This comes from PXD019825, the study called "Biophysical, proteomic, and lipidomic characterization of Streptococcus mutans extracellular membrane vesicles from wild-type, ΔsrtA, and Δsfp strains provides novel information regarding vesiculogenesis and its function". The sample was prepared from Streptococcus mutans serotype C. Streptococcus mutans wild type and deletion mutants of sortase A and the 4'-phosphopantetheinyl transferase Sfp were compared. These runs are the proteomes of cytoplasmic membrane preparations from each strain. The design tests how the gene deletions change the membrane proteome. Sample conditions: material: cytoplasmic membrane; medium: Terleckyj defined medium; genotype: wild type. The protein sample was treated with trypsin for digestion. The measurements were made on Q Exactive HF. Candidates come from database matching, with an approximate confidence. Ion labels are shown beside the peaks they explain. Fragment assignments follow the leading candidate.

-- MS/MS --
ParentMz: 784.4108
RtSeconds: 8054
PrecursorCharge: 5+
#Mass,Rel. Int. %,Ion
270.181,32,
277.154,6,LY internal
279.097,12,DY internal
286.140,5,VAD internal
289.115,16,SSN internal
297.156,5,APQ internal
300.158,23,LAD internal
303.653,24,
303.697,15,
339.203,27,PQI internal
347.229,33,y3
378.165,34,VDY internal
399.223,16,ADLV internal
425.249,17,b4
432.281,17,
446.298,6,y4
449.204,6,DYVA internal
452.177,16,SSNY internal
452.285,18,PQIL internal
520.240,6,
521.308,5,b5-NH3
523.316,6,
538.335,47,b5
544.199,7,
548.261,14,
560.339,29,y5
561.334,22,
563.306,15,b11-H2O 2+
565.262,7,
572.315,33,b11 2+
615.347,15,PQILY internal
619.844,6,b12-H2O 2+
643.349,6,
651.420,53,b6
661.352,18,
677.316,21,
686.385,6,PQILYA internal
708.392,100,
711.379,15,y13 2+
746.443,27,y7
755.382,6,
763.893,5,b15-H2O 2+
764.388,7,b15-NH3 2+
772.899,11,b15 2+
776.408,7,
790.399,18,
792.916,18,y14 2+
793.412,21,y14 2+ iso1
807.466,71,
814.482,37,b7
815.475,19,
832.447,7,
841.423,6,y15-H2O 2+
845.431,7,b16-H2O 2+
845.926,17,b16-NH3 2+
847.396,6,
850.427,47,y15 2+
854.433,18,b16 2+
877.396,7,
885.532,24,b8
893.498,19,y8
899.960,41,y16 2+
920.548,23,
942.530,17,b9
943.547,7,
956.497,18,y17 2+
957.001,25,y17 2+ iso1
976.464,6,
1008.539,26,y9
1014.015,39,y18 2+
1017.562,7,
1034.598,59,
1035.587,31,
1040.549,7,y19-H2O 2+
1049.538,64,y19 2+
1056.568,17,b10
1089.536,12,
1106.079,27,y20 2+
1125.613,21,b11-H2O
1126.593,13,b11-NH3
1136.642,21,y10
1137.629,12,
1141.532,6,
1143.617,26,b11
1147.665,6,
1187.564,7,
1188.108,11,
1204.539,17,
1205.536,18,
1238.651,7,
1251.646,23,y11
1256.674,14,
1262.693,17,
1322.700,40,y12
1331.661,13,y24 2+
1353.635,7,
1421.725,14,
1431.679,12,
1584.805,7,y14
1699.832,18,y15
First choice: KAPQILYAGNSISSNYLADLVDYVADKDFSVNVISK
P(correct): 99%
PTMs: none; Precursor error: +2.0 ppm; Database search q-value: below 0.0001; Precursor neutral mass: 3917.018 Da; Residues the ladder does not order: K1-Q4, S13-N15, S30-V31, I34-K36
Probable co-eluting peptide: GLVYDIEGNQDINLVFETIAK (3+, m/z 784.41): b3 at 270.181; y4 at 432.281; b6 at 661.352; y6 at 708.392; b7 at 790.399; y8 at 920.548; y10 at 1147.665; b11 at 1204.539; y11 at 1262.693; b13 at 1431.679